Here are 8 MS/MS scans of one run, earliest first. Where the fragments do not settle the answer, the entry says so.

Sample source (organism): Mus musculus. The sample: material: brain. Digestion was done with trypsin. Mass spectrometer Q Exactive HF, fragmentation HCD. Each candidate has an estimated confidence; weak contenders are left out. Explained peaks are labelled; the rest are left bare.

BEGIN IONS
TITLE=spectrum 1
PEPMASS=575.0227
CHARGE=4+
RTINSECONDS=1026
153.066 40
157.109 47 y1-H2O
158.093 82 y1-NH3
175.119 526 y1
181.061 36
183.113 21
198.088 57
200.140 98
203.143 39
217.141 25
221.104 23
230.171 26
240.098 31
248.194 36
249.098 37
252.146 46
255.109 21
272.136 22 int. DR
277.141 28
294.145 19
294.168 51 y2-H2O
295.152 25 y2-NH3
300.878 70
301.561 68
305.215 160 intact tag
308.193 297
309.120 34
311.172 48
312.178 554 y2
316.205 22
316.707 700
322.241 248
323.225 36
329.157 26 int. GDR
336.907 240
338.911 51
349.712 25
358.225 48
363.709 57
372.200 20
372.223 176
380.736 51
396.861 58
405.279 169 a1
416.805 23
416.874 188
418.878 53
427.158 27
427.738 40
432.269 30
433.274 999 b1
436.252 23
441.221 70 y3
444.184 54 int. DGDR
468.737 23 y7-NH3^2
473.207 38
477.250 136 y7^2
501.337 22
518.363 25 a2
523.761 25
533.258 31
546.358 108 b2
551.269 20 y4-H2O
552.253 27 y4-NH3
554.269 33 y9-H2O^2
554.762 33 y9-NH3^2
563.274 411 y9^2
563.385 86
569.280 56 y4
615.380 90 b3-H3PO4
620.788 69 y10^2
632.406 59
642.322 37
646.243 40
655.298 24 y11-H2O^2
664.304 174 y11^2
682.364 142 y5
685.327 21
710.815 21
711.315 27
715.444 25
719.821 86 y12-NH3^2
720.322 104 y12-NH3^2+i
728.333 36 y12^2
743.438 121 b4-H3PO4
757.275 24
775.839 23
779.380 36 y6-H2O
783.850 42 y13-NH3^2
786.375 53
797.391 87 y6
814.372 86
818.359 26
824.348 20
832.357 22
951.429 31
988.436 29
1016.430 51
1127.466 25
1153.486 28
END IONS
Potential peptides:
1. (tmtpro)-QLS(ph)QQSDGDRDLQEHR with an M+1 precursor | near certain, 99%

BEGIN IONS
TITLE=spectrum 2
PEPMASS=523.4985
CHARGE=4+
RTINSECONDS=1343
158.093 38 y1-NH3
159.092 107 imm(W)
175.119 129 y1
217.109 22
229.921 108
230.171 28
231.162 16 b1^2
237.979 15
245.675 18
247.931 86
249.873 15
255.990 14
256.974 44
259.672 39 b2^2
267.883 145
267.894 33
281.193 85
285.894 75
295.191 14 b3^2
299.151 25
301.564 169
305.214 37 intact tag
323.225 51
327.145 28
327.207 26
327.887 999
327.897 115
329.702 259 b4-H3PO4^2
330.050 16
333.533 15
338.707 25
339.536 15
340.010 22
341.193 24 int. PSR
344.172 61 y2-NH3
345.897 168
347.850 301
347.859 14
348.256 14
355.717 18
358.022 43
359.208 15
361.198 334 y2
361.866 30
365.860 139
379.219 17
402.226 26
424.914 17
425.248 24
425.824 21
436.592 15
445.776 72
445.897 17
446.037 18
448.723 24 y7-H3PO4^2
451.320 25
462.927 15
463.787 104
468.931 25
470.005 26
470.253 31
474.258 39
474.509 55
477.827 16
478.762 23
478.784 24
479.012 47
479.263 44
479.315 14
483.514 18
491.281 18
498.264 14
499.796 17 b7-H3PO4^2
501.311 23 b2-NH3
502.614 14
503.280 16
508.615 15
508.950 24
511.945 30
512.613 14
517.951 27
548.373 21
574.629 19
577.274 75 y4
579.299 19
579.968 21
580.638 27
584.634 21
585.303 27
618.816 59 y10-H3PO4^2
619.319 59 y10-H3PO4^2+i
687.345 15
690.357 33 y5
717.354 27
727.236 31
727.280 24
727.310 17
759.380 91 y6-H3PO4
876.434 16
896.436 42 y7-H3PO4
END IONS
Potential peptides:
1. (tmtpro)-RGAS(ph)PSRHS(ph)ISEWR with an M+1 precursor | very likely, 90%

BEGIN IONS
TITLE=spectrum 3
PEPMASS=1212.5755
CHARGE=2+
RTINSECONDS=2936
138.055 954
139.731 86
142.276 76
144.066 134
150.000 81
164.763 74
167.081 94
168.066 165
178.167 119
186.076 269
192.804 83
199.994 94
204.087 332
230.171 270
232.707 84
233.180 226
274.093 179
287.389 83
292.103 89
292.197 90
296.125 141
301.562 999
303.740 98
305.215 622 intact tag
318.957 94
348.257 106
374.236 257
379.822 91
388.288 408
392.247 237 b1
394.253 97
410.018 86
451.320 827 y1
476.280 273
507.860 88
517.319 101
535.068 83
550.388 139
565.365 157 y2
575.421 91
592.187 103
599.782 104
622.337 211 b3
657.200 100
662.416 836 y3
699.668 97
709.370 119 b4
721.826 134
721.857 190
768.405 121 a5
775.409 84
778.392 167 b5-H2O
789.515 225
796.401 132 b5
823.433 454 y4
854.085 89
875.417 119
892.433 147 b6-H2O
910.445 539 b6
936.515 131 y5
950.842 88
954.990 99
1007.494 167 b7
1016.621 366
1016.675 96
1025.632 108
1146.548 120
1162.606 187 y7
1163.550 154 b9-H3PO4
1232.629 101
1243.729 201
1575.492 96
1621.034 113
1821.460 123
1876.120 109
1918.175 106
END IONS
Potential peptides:
1. [+304.2071]-SETSSNPSS[+79.9663]PEIC[+58.0055]PNK[+304.2071] with an M+1 precursor | likely, 75%
2. [+304.2071]-SETSSNPS[+79.9663]SPEIC[+58.0055]PNK[+304.2071] with an M+1 precursor | long shot, 15%
Localization is not certain.

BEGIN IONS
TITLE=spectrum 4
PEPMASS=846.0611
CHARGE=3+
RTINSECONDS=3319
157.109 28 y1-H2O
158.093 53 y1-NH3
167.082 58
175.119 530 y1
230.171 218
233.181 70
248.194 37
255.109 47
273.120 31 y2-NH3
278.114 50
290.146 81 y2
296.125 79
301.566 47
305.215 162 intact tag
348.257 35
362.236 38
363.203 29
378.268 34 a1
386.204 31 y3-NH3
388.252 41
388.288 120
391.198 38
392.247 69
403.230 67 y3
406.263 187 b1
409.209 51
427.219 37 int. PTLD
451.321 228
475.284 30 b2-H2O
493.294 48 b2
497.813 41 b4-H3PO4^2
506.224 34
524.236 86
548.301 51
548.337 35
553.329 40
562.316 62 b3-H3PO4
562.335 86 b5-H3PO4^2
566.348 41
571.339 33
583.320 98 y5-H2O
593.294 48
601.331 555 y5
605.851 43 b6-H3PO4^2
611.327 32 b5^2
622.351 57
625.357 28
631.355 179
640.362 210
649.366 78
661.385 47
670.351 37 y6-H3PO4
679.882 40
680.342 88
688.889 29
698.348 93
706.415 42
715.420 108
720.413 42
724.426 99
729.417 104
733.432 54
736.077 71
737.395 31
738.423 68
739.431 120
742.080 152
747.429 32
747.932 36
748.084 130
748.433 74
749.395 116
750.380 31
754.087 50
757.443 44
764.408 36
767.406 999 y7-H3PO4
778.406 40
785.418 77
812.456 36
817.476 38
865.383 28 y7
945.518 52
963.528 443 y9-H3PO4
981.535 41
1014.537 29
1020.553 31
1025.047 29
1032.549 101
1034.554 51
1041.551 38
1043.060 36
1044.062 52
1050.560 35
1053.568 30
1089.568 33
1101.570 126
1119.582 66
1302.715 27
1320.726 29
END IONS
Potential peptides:
1. (tmtpro)-TSS(ph)K(tmtpro)ESS(ph)PVPS(ph)PTLDR | likely, 75%
2. (tmtpro)-TSS(ph)K(tmtpro)ES(ph)SPVPS(ph)PTLDR | long shot, 15%
3. (tmtpro)-TS(ph)SK(tmtpro)ESS(ph)PVPS(ph)PTLDR | long shot, 5%
Localization is not certain.

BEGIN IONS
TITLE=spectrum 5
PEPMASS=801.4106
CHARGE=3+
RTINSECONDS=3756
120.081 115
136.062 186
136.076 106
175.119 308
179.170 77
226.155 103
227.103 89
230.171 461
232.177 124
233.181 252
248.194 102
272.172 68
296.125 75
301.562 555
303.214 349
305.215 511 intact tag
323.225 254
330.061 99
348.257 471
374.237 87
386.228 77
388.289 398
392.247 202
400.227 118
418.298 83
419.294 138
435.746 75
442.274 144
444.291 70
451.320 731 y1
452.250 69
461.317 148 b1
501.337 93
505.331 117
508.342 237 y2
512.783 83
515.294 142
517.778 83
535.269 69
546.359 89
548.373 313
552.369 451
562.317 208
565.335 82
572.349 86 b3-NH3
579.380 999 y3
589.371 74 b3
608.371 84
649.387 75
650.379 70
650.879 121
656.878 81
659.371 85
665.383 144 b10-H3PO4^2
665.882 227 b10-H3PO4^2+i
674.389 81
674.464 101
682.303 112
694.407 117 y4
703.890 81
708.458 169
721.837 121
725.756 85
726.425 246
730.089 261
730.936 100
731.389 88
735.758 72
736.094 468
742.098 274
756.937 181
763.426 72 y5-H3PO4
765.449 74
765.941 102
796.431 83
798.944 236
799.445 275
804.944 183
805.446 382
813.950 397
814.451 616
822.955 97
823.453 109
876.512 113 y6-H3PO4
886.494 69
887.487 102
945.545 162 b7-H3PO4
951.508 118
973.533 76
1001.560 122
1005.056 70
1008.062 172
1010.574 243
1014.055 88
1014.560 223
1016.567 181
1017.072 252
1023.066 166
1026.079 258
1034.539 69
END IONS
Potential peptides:
1. (tmtpro)-RGALS(ph)SSLRDLS(ph)DAGK(tmtpro) with an M+1 precursor | toss-up, 45%
2. (tmtpro)-RGALSS(ph)SLRDLS(ph)DAGK(tmtpro) with an M+1 precursor | long shot, 35%
3. (tmtpro)-RGALSSS(ph)LRDLS(ph)DAGK(tmtpro) with an M+1 precursor | long shot, 15%
Localization is not certain.

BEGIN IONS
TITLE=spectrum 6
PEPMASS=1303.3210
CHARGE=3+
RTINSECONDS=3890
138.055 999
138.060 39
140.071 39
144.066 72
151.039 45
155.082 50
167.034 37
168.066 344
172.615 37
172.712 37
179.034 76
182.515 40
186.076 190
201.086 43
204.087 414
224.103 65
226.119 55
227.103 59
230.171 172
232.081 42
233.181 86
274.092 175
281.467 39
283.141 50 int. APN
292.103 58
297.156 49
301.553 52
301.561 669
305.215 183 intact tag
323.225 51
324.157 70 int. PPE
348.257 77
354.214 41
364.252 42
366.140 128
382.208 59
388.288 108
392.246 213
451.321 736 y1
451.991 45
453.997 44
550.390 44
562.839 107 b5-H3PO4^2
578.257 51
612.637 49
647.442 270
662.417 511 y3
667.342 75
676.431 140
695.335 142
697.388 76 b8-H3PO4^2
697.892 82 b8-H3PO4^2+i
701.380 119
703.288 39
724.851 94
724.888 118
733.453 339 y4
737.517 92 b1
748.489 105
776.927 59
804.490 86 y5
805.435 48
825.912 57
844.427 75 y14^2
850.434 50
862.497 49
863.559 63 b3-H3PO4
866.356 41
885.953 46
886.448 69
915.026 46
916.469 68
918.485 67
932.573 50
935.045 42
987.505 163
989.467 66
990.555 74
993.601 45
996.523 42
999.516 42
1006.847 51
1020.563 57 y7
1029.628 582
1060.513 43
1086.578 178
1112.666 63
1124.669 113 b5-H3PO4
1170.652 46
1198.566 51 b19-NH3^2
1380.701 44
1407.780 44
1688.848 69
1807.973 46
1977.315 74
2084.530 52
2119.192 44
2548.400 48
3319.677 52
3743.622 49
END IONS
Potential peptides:
1. (tmtpro)-K(tmtpro)GS(ph)FNPGDASGPEAAGSPPEEGGTSEAAPNK(tmtpro) with an M+2 precursor | very likely, 85%

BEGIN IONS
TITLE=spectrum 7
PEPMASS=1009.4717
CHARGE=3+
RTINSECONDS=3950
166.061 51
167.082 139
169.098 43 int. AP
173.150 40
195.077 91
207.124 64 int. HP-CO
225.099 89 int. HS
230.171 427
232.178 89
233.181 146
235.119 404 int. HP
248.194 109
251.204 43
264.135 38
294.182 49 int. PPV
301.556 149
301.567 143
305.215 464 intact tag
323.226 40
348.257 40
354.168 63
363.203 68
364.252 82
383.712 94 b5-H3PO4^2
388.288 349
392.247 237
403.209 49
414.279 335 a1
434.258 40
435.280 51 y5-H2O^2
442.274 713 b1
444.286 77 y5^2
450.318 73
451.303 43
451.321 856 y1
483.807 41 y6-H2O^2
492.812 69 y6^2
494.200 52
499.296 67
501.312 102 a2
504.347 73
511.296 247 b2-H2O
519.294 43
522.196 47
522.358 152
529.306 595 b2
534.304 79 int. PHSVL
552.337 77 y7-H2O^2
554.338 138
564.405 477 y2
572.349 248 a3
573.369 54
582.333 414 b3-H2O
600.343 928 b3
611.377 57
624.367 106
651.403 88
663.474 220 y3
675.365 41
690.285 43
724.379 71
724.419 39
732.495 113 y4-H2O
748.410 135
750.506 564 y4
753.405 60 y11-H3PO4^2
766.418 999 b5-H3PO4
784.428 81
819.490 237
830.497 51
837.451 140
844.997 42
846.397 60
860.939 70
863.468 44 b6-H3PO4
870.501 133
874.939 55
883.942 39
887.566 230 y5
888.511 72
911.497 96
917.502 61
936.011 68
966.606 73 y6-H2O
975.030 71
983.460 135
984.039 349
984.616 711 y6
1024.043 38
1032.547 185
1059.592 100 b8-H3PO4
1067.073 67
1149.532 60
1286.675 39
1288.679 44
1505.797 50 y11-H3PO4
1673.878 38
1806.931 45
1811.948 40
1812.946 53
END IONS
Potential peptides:
1. (tmtpro)-HSAPS(ph)PPVS(ph)VGS(ph)EEHPHSVLK(tmtpro) | very likely, 95%

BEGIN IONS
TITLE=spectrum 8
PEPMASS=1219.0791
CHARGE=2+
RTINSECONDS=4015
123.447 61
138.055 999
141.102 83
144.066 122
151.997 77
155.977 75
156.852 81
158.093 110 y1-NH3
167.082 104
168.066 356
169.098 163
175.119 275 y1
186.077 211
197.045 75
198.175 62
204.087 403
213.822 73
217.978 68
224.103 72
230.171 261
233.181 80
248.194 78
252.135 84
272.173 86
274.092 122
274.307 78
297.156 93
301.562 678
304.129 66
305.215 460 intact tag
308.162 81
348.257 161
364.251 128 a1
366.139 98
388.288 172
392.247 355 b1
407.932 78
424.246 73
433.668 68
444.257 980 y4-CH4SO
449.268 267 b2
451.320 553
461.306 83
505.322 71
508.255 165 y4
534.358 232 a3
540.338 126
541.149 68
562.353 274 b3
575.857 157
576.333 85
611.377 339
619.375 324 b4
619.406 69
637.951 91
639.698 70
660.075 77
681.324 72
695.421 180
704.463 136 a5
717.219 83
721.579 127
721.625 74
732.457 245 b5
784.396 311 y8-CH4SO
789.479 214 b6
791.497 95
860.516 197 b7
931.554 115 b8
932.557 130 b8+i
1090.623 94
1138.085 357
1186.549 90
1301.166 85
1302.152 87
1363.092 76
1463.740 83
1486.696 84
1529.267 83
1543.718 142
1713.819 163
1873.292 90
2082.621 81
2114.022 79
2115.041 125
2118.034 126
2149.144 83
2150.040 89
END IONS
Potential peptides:
1. (tmtpro)-SGLGLGAAS(ph)ASTSGSGPADSVM(ox)R with an M+1 precursor | toss-up, 55%
2. (tmtpro)-SGLGLGAASAS(ph)TSGSGPADSVM(ox)R with an M+1 precursor | long shot, 15%
3. (tmtpro)-SGLGLGAASAST(ph)SGSGPADSVM(ox)R with an M+1 precursor | long shot, 5%
4. (tmtpro)-SGLGLGAASASTS(ph)GSGPADSVM(ox)R with an M+1 precursor | long shot, 5%
Localization is not certain.